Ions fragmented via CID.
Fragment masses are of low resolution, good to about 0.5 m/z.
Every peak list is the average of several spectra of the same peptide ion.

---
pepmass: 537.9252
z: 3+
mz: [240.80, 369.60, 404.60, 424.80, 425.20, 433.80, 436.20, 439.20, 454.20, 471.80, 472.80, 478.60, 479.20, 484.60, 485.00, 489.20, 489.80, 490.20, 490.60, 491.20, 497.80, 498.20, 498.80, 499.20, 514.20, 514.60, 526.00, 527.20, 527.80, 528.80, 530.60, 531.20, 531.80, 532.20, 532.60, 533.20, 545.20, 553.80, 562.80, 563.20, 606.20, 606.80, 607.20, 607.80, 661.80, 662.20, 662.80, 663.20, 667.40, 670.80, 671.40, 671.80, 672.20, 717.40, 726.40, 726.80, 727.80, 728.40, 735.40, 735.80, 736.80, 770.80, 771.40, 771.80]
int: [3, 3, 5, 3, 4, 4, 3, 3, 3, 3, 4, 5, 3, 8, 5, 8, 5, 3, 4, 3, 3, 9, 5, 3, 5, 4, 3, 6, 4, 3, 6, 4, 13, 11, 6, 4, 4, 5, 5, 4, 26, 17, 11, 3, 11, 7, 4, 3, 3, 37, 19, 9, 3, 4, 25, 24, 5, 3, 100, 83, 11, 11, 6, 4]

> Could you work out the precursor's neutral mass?
1610.754 Da [(m/z − 1.00728) × 3].

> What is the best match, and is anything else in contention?
AAEESEEQANVHLGK
Reliability: 99%

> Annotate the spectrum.
m/z 454.20: y4
m/z 498.20: y9^2
m/z 532.20: parent-H2O^3
m/z 606.20: y11^2
m/z 661.80: y12-H2O^2
m/z 667.40: y6
m/z 670.80: y12^2
m/z 726.40: y13-H2O^2
m/z 735.40: y13^2
m/z 770.80: y14^2

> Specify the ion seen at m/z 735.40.
m/z 735.40 is assigned as y13^2, that is, the last 13 residues (EESEEQANVHLGK), charge 2+.

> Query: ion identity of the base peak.
For m/z 735.40, the assignment is y13^2: the last 13 residues (EESEEQANVHLGK), charge 2+.

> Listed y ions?
y4, y6, y9, y11, y12, y13 and y14.